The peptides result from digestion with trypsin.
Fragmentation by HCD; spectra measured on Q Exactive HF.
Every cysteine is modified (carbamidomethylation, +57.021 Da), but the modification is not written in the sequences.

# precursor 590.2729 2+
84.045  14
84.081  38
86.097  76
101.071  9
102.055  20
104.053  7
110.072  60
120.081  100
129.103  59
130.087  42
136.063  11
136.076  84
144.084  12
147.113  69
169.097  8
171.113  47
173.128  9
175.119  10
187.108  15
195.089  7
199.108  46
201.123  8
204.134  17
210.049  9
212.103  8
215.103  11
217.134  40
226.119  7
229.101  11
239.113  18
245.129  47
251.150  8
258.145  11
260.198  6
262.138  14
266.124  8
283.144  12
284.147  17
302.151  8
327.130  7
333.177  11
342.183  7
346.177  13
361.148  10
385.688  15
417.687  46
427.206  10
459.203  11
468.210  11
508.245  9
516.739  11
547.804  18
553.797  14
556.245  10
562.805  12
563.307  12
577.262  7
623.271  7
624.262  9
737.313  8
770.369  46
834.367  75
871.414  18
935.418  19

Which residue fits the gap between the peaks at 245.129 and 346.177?
The difference is 101.048, which corresponds to threonine (T), residue mass 101.048.

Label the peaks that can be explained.
| m/z | ion |
|---|---|
| 147.113 | y1+ |
| 262.138 | y2+ |
| 508.245 | y4+ |
| 623.271 | y5+ |
| 737.313 | y6+ |
| 834.367 | y7+ |
| 417.687 | y7++ |
| 935.418 | y8+ |
| 468.210 | y8++ |
| 516.739 | y9++ |
| 245.129 | b2+ |
| 346.177 | b3+ |
| 129.103 | y1-H2O+ |
| 130.087 | y1-NH3+ |
| 770.369 | y7-CH4SO+ |
| 385.688 | y7-CH4SO++ |
| 871.414 | y8-CH4SO+ |
| 459.203 | y8-H2O++ |
| 217.134 | a2+ |
| 327.130 | int(PND) |
| 84.081 | imm(K-NH3) |
| 104.053 | imm(M) |
| 120.081 | imm(F) |

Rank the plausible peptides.
FPTPNDM(ox)VDK
Certainty: 99%

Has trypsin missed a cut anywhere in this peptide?
No site was missed.

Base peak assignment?
That peak, m/z 120.081, is imm(F): the immonium ion of phenylalanine.